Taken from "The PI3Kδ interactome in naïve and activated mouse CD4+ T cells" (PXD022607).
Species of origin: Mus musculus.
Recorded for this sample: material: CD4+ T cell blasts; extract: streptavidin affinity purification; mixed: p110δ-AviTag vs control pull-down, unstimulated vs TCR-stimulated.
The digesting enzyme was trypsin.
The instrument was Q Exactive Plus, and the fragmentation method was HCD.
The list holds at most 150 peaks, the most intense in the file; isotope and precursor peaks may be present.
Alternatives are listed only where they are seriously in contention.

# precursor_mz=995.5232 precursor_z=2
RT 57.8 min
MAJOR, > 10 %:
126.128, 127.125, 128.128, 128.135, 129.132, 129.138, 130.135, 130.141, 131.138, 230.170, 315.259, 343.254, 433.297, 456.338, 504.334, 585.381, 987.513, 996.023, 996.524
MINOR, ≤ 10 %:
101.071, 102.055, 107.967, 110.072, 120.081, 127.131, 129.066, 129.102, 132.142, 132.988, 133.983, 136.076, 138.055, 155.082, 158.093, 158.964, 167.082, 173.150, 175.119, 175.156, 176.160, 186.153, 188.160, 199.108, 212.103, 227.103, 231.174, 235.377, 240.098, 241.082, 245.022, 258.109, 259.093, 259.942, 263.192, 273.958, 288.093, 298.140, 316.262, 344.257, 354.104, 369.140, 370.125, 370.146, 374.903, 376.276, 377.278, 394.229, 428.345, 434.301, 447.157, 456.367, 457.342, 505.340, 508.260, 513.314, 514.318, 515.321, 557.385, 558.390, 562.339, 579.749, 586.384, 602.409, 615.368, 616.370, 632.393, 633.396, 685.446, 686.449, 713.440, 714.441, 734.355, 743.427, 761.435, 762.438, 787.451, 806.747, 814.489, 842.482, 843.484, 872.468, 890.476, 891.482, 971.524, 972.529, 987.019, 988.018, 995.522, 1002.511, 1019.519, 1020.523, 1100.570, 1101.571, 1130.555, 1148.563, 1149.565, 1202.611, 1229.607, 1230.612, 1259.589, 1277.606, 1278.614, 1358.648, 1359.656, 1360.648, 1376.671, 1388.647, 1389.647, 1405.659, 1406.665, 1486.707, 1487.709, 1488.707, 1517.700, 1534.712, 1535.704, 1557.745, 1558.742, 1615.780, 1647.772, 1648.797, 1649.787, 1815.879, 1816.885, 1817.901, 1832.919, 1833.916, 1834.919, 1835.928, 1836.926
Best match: [TMT6plex]-ILEQEEEEEQAGK[TMT6plex], 0.99
Modifications: a TMT 6/10/11-plex tag on the N-terminus and a TMT 6/10/11-plex tag on K13
Molecular formula: C79[13C]8H142N18[15N]2O32
Precursor error: +0.5 ppm
Intensity explained: 67%
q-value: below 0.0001
Source protein: Serrate RNA effector molecule homolog (Srrt, Q99MR6)
Position in protein: 267-279
Neutral mass: 1989.032 Da
Residues whose order the peaks leave open: none
Fragment assignments: 230.170 whole tag, 129.138 tag reporter, 128.135 tag reporter, 131.138 tag reporter, 126.128 tag reporter, 343.254 b1, 127.125 tag reporter, 128.128 tag reporter, 130.135 tag reporter, 129.132 tag reporter, 130.141 tag reporter, 315.259 a1, 433.297 y2, 456.338 b2, 585.381 b3, 504.334 y3, 995.522 prec^2, 376.276 y1, 586.384 b3 iso1, 632.393 y4, 231.174 whole tag iso1, 344.257 b1 iso1, 713.440 b4, 761.435 y5, 842.482 b5, 971.524 b6, 434.301 y2 iso1, 843.484 b5 iso1, 316.262 a1 iso1, 505.340 y3 iso1, 972.529 b6 iso1, 714.441 b4 iso1, 377.278 y1 iso1, 241.082 internal EE-18, 457.342 b2 iso1, 557.385 a3, 890.476 y6, 1101.571 b7 iso1, 1148.563 y8, 1100.570 b7, 633.396 y4 iso1, 102.055 immonium E, 127.131 tag reporter, 1149.565 y8 iso1, 259.093 internal EE, 1535.704 y11 iso1, 1359.656 b9 iso1, 762.438 y5 iso1, 1020.523 y7 iso1, 891.482 y6 iso1, 1229.607 b8, 1019.519 y7, 1358.648 b9, 428.345 a2, 240.098 internal EQ-18, 685.446 a4, 1406.665 y10 iso1, 1389.647 y10-17 iso1, 1388.647 y10-17, 814.489 a5, 558.390 a3 iso1, 258.109 internal EQ, 615.368 y4-17, 1534.712 y11, 1405.659 y10, 132.142 tag reporter iso1, 1486.707 b10, 743.427 y5-18, 129.066 internal AG, 101.071 immonium Q, 1277.606 y9, 1557.745 b11, 1360.648 b9 iso2, 1130.555 y8-18, 872.468 y6-18, 686.449 a4 iso1, 616.370 y4-17 iso1, 1259.589 y9-18